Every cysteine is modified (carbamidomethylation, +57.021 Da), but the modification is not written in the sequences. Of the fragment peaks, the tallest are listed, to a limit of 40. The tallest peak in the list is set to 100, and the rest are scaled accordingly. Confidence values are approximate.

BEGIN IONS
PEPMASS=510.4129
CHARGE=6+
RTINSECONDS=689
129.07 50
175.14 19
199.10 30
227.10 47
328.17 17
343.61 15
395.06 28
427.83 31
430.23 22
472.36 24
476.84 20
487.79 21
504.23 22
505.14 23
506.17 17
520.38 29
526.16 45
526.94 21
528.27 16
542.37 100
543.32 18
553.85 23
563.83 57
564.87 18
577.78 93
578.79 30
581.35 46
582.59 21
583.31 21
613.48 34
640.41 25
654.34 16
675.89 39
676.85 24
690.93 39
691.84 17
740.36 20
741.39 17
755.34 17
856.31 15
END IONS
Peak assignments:
542.37 b10++
577.78 b11++
129.07 a1
526.16 y10++ or y16+++
675.89 y14++
690.93 b13++
427.83 b7++
640.41 y13++
430.23 y4
740.36 y15++
175.14 y1
755.34 y7
654.34 y6
343.61 b5++
856.31 y8
Call: RRDEEPAATGAPETPEADGGGHTTSHAALR
Reliability: near certain, 99%
Close rivals: none
PTMs: none
Elemental formula: C124H197N43O48
Cleavages seen: 13 of 29
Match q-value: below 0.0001
Species: Drosophila melanogaster
Observed mass: 3056.434 Da

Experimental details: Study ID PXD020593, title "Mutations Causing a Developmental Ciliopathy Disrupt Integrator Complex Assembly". The study covers Drosophila melanogaster and Homo sapiens. The proteins were cleaved with trypsin. Acquisition was done on Orbitrap Fusion. Fragment masses are of low resolution, good to about 0.5 m/z.